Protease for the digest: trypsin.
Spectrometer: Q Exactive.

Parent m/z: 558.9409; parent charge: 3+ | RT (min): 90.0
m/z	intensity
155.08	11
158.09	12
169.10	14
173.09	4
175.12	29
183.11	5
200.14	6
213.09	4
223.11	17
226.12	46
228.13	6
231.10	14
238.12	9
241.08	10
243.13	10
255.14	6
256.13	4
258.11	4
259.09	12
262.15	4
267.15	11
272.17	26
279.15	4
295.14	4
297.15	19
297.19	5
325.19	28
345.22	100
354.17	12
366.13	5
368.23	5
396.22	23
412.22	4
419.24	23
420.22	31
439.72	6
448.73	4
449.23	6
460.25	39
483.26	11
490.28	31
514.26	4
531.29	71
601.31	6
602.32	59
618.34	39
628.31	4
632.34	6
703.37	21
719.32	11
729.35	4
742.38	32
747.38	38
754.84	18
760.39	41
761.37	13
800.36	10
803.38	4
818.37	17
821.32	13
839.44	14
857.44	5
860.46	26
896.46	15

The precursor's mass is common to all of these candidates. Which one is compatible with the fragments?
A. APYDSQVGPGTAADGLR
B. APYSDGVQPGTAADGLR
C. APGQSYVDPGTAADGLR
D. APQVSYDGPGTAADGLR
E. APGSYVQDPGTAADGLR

Candidate D, APQVSYDGPGTAADGLR.

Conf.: confident
Fragment ions:
internal GP 155.08
y1-NH3 158.09
b2 169.10
internal TA 173.09
y1 175.12
internal QV-CO 200.14
internal PQ 226.12
internal QV 228.13
internal PGT-H2O 238.12
internal PGT 256.13
internal AAD 258.11
b3-H2O 279.15
b3 297.15
internal PQV 325.19
y3 345.22
internal SYD 366.13
a4 368.23
b4 396.22
internal PQVS 412.22
y9-H2O^2 420.22
y10-H2O^2 448.73
y4 460.25
b5 483.26
y5-NH3 514.26
y5 531.29
y6 602.32
b6-H2O 628.31
y7 703.37
y8-H2O 742.38
y8 760.39
b8-H2O 800.36
b8 818.37
y9-H2O 839.44
y9 857.44
y10-H2O 896.46
Likely also present: EELEQAFPR, charge 2, m/z 559.78; its peaks: b2 259.09, y2 272.17, y3 419.24, y4 490.28, y5 618.34, y6 747.38, y7 860.46